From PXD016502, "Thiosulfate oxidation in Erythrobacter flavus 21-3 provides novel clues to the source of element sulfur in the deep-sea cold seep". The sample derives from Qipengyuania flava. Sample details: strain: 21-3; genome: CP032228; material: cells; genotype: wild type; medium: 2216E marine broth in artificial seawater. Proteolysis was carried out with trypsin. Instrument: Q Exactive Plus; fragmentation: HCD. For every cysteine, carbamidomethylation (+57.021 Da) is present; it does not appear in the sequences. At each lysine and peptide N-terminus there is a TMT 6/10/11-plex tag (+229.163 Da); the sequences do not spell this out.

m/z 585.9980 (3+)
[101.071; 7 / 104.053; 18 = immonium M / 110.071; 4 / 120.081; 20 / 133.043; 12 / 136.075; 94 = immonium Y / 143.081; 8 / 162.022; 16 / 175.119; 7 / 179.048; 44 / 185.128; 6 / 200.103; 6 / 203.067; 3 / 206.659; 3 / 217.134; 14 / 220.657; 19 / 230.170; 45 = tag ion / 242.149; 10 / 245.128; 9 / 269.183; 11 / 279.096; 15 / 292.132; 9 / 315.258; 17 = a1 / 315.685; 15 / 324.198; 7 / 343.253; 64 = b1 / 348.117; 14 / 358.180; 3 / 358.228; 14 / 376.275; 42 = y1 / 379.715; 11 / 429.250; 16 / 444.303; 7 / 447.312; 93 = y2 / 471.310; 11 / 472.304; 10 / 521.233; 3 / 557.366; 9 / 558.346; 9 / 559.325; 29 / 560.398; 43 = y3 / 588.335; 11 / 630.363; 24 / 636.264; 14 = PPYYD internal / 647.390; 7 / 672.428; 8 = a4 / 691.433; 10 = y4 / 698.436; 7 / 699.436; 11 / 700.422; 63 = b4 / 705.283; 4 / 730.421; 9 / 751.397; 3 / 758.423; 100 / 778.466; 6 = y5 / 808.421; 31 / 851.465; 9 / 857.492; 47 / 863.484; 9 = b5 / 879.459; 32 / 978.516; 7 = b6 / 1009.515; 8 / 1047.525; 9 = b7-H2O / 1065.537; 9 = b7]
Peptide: IPPYYDSMIAK, 99%
Chemical formula: C77[13C]8H132N14[15N]2O21S; Calculated monoisotopic mass: 1754.9683 Da; Error: +2.2 ppm; Share of listed intensity explained: 44%; Cleavages seen: 8 of 10; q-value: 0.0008; Species: Qipengyuania flava; Neutral mass: 1754.972 Da; Stretches of unproven order: P2-Y4